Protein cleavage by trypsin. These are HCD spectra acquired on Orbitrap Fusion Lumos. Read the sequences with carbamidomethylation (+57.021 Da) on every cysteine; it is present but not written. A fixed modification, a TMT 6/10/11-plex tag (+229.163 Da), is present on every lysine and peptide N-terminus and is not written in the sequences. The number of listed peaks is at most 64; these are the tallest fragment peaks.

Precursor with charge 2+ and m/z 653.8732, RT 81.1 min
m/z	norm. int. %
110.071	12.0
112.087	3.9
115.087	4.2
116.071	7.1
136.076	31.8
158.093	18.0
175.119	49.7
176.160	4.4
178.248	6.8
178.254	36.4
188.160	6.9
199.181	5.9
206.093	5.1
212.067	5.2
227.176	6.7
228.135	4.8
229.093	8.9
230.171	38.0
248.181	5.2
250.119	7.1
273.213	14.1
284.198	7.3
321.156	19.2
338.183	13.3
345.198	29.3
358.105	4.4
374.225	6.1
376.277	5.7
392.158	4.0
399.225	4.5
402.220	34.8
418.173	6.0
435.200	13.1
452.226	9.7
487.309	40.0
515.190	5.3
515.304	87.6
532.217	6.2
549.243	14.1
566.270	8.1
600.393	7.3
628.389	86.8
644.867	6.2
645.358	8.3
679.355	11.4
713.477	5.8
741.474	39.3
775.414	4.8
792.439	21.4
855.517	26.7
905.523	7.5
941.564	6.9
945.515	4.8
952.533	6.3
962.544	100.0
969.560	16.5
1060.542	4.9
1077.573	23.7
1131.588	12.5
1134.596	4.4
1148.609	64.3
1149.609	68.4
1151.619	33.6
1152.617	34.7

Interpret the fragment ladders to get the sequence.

The precursor's neutral mass is 1305.732 Da, given m/z 653.8732 and charge 2+.

y ladder as read from the C-terminus, with water plus a proton (19.018) as the base:
y1 175.119: +156.101 = R
y2 338.183: +163.064 = Y
y3 452.226: +114.043 = N
y4 566.270: +114.044 = N
y5 679.355: +113.085 = L/I
y6 792.439: +113.084 = L/I
y7 905.523: +113.084 = L/I
y8 962.544: +57.021 = G
The gap from the last y ion to the whole peptide (MH+) is 344.20, which corresponds to D with the terminal +229.16

b ions read from the N-terminal end; the starting point is a proton (1.007):
b1 345.198: +344.191 = D with the terminal +229.16
b2 402.220: +57.022 = G
b3 515.304: +113.084 = L/I
b4 628.389: +113.085 = L/I
b5 741.474: +113.085 = L/I
b6 855.517: +114.043 = N
b7 969.560: +114.043 = N
Step from the last b ion to MH+ less water: 319.17 = a gap (could be R + Y, in either order)

So the match is DGILLNNYR, and its mass works out to 1305.724 Da. Telling L from I takes more than these masses.

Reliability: confident, 99%
Explained peaks: 112.087 R-17 immonium, 136.076 Y immonium, 158.093 y1-17, 175.119 y1, 199.181 IL-28 internal, 227.176 IL internal, 228.135 LN internal, 229.093 NN internal, 230.171 intact tag, 284.198 GIL internal, 321.156 y2-17, 338.183 y2, 345.198 b1, 374.225 a2, 392.158 NNY internal, 402.220 b2, 435.200 y3-17, 452.226 y3, 487.309 a3, 515.304 b3, 549.243 y4-17, 566.270 y4, 600.393 a4, 628.389 b4, 644.867 precursor-18^2, 645.358 precursor-17^2, 679.355 y5, 713.477 a5, 741.474 b5, 775.414 y6-17, 792.439 y6, 855.517 b6, 905.523 y7, 941.564 a7, 945.515 y8-17, 952.533 b7-17, 962.544 y8, 969.560 b7